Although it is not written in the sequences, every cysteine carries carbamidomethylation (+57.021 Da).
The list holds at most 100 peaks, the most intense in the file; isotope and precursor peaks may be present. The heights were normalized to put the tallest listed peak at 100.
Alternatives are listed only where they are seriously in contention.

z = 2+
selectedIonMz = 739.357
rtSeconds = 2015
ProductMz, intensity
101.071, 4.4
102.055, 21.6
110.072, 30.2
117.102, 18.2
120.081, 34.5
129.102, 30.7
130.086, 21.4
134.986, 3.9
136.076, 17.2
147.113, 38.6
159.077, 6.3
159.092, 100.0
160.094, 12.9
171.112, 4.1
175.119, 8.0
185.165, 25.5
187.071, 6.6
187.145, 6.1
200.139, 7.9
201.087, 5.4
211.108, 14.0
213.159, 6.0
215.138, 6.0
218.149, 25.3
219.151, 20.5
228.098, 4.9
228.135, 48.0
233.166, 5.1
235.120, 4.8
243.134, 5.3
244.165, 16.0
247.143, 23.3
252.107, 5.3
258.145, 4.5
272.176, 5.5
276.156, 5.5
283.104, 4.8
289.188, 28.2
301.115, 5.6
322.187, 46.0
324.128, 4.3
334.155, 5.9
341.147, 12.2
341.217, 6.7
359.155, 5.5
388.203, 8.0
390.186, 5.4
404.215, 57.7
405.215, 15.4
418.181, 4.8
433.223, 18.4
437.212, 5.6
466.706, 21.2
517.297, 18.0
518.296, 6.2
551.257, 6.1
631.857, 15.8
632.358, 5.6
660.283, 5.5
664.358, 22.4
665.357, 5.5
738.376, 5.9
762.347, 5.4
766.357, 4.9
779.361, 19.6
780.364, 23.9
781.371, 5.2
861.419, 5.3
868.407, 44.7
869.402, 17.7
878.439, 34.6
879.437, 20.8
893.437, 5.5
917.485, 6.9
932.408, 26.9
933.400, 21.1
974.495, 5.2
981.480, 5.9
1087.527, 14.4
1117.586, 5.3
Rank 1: VFWLPHNM[+15.9949]DFR, probability 99%
Modifications: oxidation on M8
Calculated monoisotopic mass: 1476.6972 Da
Matched intensity: 31%
Backbone bonds with an ion: 7 of 10
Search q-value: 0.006
Protein's organism: Homo sapiens
Order not shown by the fragments: V1-F2, H6-M8
Assignments:
- 110.072: imm H
- 120.081: imm F
- 159.092: imm W
- 160.094: imm W isotope
- 175.119: y1
- 247.143: b2
- 322.187: y2
- 418.181: y6^2
- 433.223: b3
- 437.212: y3
- 466.706: y7^2
- 868.407: y7-CH4SO
- 932.408: y7

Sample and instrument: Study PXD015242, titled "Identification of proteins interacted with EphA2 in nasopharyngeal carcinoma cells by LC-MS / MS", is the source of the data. Organism: Homo sapiens. Recorded for this sample: strain: 5-8F nasopharyngeal carcinoma cell line; material: cell lysate; health: nasopharyngeal carcinoma; extract: anti-EphA2 co-immunoprecipitate, SDS-PAGE in-gel tryptic digest. Protease: trypsin. Acquisition: HCD on Q Exactive.